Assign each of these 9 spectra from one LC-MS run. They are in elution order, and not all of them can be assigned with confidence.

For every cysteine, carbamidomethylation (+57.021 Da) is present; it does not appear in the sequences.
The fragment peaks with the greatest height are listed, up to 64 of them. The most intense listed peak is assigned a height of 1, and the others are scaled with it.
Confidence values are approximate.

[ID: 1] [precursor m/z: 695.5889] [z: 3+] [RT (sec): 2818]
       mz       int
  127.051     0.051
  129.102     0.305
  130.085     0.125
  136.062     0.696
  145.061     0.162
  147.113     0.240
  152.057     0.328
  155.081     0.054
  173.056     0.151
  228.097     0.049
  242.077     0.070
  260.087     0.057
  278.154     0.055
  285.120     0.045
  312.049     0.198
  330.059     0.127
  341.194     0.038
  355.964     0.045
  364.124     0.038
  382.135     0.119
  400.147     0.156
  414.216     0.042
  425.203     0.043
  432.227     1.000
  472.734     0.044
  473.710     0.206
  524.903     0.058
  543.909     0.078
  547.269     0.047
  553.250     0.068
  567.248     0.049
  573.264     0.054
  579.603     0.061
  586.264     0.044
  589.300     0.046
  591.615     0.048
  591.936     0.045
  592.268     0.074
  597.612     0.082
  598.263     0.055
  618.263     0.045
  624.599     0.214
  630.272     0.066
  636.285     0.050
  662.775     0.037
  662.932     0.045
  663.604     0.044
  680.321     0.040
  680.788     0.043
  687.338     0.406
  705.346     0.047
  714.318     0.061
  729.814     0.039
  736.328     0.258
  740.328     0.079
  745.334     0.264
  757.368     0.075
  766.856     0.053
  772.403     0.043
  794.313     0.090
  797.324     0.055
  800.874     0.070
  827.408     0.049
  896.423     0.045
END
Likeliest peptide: DGSGT(ph)PSRHSLS(ph)GSS(ph)PGMK
Match confidence: 0.25
Other contenders: DGSGT(ph)PSRHS(ph)LSGSS(ph)PGMK (confidence 0.15); DGSGT(ph)PSRHS(ph)LS(ph)GSSPGMK (confidence 0.10); DGSGT(ph)PSRHSLSGS(ph)S(ph)PGMK (confidence 0.05); anything else (confidence 0.45)
Annotation for the first candidate:
- 129.102: y1-H2O
- 130.085: y1-NH3
- 145.061: a2
- 147.113: y1
- 173.056: b2
- 242.077: b3-H2O
- 260.087: b3
- 278.154: y2
- 341.194: int. PSR
- 400.147: b5-H3PO4
- 414.216: y4-H2O
- 432.227: y4
- 662.932: precursor-H3PO4^3+
- 740.328: b8-H3PO4
- 745.334: y14-H3PO4^2+

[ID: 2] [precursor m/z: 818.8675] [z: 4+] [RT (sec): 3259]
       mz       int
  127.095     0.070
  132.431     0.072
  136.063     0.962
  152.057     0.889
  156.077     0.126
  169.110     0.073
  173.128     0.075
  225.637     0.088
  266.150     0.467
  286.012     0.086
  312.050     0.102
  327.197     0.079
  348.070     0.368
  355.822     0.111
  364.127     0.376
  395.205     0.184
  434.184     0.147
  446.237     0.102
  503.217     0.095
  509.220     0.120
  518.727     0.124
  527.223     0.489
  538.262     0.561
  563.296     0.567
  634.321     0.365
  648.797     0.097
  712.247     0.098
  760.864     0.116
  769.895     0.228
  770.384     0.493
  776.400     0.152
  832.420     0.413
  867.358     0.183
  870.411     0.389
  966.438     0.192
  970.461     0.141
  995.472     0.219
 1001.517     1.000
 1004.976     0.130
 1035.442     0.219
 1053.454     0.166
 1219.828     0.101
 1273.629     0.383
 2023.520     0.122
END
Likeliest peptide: SGSSHAPQDVSLSYPQHHVGNSS(ph)PTSTSPSR picked at isotope +1
Match confidence: 0.30
Other contenders: SGSSHAPQDVSLSY(ph)PQHHVGNSSPTSTSPSR picked at isotope +1 (confidence 0.10); SGSSHAPQDVSLS(ph)YPQHHVGNSSPTSTSPSR picked at isotope +1 (confidence 0.10); SGSSHAPQDVSLSYPQHHVGNS(ph)SPTSTSPSR picked at isotope +1 (confidence 0.05); anything else (confidence 0.45)
Annotation for the first candidate:
- 434.184: b9^2+
- 446.237: y4
- 509.220: b6-H2O
- 518.727: b11-NH3^2+
- 527.223: b6
- 634.321: y6
- 832.420: y8
- 867.358: b9
- 966.438: b10
- 1035.442: b11-H2O
- 1053.454: b11

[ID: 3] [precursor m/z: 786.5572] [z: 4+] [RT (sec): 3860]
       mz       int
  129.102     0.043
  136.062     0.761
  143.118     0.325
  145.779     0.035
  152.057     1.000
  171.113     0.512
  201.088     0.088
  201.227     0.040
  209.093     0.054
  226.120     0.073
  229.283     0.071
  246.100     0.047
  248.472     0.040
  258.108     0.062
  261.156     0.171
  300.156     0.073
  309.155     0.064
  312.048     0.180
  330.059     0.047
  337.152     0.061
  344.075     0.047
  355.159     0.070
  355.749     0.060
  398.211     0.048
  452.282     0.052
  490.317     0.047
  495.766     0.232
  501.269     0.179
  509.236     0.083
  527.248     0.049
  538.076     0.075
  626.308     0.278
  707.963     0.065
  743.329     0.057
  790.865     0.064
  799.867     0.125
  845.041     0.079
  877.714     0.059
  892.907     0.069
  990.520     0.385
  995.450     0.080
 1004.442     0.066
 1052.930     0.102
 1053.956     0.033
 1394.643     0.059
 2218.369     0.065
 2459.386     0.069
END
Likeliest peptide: VAEPGAEATS(ph)S(ph)TGEES(ph)GSEHPPAVPMHNK
Match confidence: 0.15
Other contenders: VAEPGAEATS(ph)S(ph)TGEESGS(ph)EHPPAVPMHNK (confidence 0.10); VAEPGAEAT(ph)S(ph)STGEES(ph)GSEHPPAVPMHNK (confidence 0.10); VAEPGAEAT(ph)SS(ph)TGEES(ph)GSEHPPAVPMHNK (confidence 0.10); anything else (confidence 0.55)
Annotation for the first candidate:
- 129.102: y1-H2O
- 143.118: a2
- 171.113: b2
- 226.120: int. PGA
- 258.108: int. GAE
- 261.156: y2
- 300.156: b3
- 355.159: int. AEPG
- 398.211: y3
- 495.766: y9^2+
- 527.248: int. PGAEAT
- 626.308: y5
- 799.867: y15-H3PO4^2+
- 892.907: y17-H3PO4^2+
- 990.520: y9

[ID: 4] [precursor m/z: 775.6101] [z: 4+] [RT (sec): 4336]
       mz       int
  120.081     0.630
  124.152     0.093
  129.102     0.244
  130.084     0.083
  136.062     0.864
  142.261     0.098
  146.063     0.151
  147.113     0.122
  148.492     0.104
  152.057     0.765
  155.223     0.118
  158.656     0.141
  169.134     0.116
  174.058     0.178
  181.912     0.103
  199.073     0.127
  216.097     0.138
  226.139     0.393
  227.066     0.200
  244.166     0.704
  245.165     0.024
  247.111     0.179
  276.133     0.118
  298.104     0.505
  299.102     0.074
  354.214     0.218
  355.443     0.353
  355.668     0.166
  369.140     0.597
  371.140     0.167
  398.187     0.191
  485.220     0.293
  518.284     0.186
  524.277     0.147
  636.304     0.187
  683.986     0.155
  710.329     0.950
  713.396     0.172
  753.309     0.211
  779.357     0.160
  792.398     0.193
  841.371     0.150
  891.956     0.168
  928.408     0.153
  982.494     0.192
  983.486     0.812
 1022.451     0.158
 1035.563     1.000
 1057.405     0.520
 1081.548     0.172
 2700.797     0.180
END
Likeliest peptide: M(ox)IHSPQMSQFQSLTHQS(ph)PPQQNVQPK
Match confidence: 0.65
Other contenders: M(ox)IHSPQMSQFQS(ph)LTHQSPPQQNVQPK (confidence 0.10); M(ox)IHSPQMSQFQSLT(ph)HQSPPQQNVQPK (confidence 0.05); anything else (confidence 0.20)
Annotation for the first candidate:
- 120.081: imm F
- 129.102: y1-H2O
- 130.084: y1-NH3
- 147.113: y1
- 244.166: y2
- 354.214: y3-H2O
- 355.668: b6^2+
- 398.187: b3
- 485.220: b4
- 518.284: y9^2+
- 710.329: b6
- 713.396: y6
- 841.371: b7
- 928.408: b8
- 1035.563: y9

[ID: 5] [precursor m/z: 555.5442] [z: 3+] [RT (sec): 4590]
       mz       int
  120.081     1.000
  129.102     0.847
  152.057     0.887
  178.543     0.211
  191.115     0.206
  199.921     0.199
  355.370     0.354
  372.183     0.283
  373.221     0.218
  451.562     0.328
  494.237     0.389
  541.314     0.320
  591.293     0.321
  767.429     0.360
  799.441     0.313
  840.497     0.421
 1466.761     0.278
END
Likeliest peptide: KPFS(ph)VSS(ph)T(ph)PTMSR
Match confidence: 0.30
Other contenders: KPFS(ph)VS(ph)ST(ph)PTMSR (confidence 0.25); KPFS(ph)VS(ph)S(ph)TPTMSR (confidence 0.20); KPFSVS(ph)S(ph)T(ph)PTMSR (confidence 0.10)
Annotation for the first candidate:
- 120.081: imm F
- 373.221: b3
- 494.237: y4
- 541.314: b5-H3PO4
- 591.293: y5

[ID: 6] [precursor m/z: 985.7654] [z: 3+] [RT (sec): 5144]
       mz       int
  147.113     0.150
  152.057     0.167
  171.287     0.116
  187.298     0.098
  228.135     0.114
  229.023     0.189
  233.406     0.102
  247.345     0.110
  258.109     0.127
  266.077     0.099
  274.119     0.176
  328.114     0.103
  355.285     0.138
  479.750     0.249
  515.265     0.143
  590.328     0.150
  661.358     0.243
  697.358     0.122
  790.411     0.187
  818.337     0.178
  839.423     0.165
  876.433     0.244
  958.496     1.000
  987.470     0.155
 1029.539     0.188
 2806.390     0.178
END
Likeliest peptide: RVIGQDHDFS(ph)ESSEEEAPAEASSGALR picked at isotope +1
Match confidence: 0.20
Other contenders: RVIGQDHDFSESS(ph)EEEAPAEASSGALR picked at isotope +1 (confidence 0.20); RVIGQDHDFSES(ph)SEEEAPAEASSGALR picked at isotope +1 (confidence 0.20); anything else (confidence 0.40)
Annotation for the first candidate:
- 479.750: y10^2+
- 515.265: y11^2+
- 590.328: y6
- 661.358: y7
- 790.411: y8
- 958.496: y10
- 1029.539: y11

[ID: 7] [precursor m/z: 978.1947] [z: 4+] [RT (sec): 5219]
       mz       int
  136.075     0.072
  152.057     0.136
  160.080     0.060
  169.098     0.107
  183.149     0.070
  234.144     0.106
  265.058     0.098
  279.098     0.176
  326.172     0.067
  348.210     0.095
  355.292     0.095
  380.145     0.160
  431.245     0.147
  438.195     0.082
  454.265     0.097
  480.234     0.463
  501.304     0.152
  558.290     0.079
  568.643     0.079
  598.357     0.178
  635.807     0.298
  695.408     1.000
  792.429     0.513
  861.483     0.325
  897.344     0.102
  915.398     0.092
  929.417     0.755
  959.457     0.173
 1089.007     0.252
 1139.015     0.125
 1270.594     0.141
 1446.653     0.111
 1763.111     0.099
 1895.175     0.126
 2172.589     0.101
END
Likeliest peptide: YDTPIDKPSDSLSIGN(deam)GDNSQQISNSDTPS(ph)PPPGLSK
Match confidence: 0.35
Other contenders: YDTPIDKPSDSLSIGNGDN(deam)SQQISNSDTPS(ph)PPPGLSK (confidence 0.05); YDTPIDKPSDSLSIGNGDNSQQISN(deam)SDTPS(ph)PPPGLSK (confidence 0.05); anything else (confidence 0.55)
Annotation for the first candidate:
- 136.075: imm Y
- 234.144: y2
- 265.058: int. PS(ph)
- 279.098: b2
- 326.172: int. PID
- 348.210: y7^2+
- 380.145: b3
- 431.245: y9-H3PO4^2+
- 454.265: int. PIDK
- 480.234: y9^2+
- 501.304: y5
- 598.357: y6
- 695.408: y7
- 861.483: y9-H3PO4
- 959.457: y9

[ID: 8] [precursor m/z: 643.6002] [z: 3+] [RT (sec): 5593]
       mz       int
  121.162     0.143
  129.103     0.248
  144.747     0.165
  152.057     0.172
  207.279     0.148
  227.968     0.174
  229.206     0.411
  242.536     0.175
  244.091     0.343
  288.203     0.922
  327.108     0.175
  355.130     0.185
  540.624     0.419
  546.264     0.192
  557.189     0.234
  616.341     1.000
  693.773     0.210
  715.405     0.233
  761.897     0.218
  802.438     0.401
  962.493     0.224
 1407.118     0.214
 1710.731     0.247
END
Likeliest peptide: AGDMADAAS(ph)PCSVVNDLR
Match confidence: 0.90
Annotation:
- 244.091: b3
- 288.203: y2
- 616.341: y5
- 715.405: y6
- 802.438: y7

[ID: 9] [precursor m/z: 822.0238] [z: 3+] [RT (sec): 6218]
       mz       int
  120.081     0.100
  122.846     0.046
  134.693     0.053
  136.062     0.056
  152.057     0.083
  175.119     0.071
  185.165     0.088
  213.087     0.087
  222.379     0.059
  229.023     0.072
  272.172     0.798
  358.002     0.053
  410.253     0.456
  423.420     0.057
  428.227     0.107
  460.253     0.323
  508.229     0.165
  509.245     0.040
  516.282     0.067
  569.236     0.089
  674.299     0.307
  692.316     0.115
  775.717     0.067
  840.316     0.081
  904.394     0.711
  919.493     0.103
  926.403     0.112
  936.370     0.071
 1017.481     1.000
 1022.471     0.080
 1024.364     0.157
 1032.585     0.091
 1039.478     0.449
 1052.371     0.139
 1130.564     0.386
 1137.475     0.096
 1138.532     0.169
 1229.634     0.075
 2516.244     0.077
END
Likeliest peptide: GRLT(ph)PSPDIIVLS(ph)DNEASS(ph)PR
Match confidence: 0.85
Other contenders: GRLT(ph)PSPDIIVLS(ph)DNEAS(ph)SPR (confidence 0.10)
Annotation for the first candidate:
- 175.119: y1
- 213.087: int. PD
- 272.172: y2
- 410.253: b4-H3PO4
- 428.227: y4-H3PO4
- 460.253: b9-H3PO4^2+
- 508.229: b4
- 509.245: b9^2+
- 569.236: y10-H3PO4^2+
- 674.299: b6-H2O
- 692.316: b6
- 904.394: b8
- 919.493: b9-H3PO4
- 1017.481: b9
- 1024.364: y9-H3PO4
- 1032.585: b10-H3PO4
- 1130.564: b10
- 1137.475: y10-H3PO4
- 1229.634: b11

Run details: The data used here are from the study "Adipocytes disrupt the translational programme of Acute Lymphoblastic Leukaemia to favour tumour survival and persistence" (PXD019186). Species: Homo sapiens. Sample details: strain: Nalm-6; material: leukaemia cells isolated from co-culture; health: acute lymphoblastic leukaemia; medium: RPMI 1640 with 10% FBS; extract: phosphopeptides (TiO2 enrichment). Proteolytic enzyme: trypsin. Spectra from Q Exactive.